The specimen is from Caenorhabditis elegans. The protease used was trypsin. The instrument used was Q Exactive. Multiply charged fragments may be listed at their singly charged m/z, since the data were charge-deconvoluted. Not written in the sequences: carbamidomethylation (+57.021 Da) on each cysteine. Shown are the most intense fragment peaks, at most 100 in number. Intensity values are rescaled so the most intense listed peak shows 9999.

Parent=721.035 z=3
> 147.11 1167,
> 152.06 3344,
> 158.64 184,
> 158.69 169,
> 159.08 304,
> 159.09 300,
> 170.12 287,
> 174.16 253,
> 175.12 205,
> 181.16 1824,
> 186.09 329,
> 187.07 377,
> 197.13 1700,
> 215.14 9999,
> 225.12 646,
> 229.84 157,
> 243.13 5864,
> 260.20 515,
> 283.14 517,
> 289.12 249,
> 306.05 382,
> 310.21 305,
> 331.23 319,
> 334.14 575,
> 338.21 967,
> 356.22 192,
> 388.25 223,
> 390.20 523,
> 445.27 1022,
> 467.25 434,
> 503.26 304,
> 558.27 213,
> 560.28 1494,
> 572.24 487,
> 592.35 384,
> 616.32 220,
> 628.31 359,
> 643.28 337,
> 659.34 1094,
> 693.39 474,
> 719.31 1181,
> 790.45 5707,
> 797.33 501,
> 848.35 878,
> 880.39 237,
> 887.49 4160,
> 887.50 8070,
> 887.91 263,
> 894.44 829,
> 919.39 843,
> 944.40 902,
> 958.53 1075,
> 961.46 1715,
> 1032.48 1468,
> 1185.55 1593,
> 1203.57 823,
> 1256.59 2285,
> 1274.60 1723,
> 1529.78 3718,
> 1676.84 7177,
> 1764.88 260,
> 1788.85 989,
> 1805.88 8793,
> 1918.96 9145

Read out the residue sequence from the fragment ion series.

Precursor (3+) at m/z 721.035: neutral mass 2160.083 Da.

Here is the y series, read from the C-terminus and starting from water plus a proton (19.018):
y1 147.11: +128.09 = K
y2 260.20: +113.09 = L/I
y3 331.23: +71.03 = A
y4 388.25: +57.02 = G
y5 445.27: +57.02 = G
y6 592.35: +147.08 = F
y7 693.39: +101.04 = T
y8 790.45: +97.06 = P
y9 887.50: +97.05 = P
y10 958.53: +71.03 = A
y? 1529.78: +571.25 = a stretch that the mass alone does not identify
y? 1676.84: +147.06 = F
y? 1805.88: +129.04 = E
y? 1918.96: +113.08 = L/I
How far from the last y ion to MH+? 242.13 = a gap consistent with E + L/I, or K + N

b ions in order from the N-terminus, measured from a proton (1.007):
b2 243.13: +242.12 = a gap consistent with E + L/I, or K + N
b3 356.22: +113.09 = L/I
b? 1203.57: +847.35 = a stretch that the mass alone does not identify
b? 1274.60: +71.03 = A

Putting the steps together: {242.12}LEF{571.25}APPTFGGALK. This is not a full sequence. Leu and Ile weigh the same, so both are written L.

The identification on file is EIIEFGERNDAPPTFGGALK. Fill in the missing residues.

EI weighs 242.127, for the gap of 242.12.
GERND weighs 571.235, for the gap of 571.25.
Its calculated mass is 2160.085 Da, and the precursor gives 2160.083.

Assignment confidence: very high
Peak identities: 147.11: y(1) | 159.08: internal GE-CO | 186.09: internal GGA | 187.07: internal GE | 215.14: a(2) | 225.12: b(2)-H2O | 243.13: b(2) | 260.20: y(2) | 331.23: y(3) | 334.14: internal EFG | 338.21: b(3)-H2O | 356.22: b(3) | 388.25: y(4) | 390.20: internal IEF | 445.27: y(5) | 467.25: b(4)-H2O | 592.35: y(6) | 693.39: y(7) | 790.45: y(8) | 887.50: y(9) | 894.44: y(17)-H2O²⁺ | 958.53: y(10) | 1185.55: b(10)-H2O | 1203.57: b(10) | 1256.59: b(11)-H2O | 1274.60: b(11) | 1529.78: y(15) | 1676.84: y(16) | 1788.85: y(17)-NH3 | 1805.88: y(17) | 1918.96: y(18)